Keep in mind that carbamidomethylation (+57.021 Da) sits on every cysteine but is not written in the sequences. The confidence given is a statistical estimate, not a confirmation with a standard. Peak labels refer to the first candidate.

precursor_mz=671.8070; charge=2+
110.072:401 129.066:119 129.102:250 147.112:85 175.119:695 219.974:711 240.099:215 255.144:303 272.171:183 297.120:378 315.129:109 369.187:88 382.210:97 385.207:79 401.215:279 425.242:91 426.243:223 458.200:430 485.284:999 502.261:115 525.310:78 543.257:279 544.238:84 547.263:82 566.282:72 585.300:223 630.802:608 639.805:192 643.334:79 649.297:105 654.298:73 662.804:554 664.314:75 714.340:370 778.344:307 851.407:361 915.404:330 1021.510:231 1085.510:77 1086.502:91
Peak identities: 175.119 [y1], 401.215 [y3], 502.261 [y4], 649.297 [y5], 778.344 [y6], 915.404 [y7], 458.200 [y7(2+)], 1085.510 [y9], 543.257 [y9(2+)], 315.129 [b3], 585.300 [y5-64], 714.340 [y6-64], 851.407 [y7-64], 1021.510 [y9-64], 240.099 [b2-18], 297.120 [b3-18], 547.263 [b5-18], 639.805 [precursor-64(2+)], 662.804 [precursor-18(2+)], 110.072 [immonium H]
Peptide candidates:
1. EQGLHEM[Oxidation]TPER | 99%
Precursor mass error: +0.8 ppm
Matched intensity: 57%
Bond coverage: 8 of 10
Protein match: Uncharacterized protein, isoform A (CG5134, E1JGK8)
Position in protein: 46-56
Precursor neutral mass: 1341.599 Da
Stretches of unproven order: E1-Q2, P9-E10

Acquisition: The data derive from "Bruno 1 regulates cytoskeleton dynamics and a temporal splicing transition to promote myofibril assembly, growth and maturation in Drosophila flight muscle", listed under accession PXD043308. The sample was obtained from Drosophila melanogaster. Sample details: material: flight muscle. Cleavage enzyme: trypsin. Fragment spectra were generated by HCD and measured on Q Exactive HF.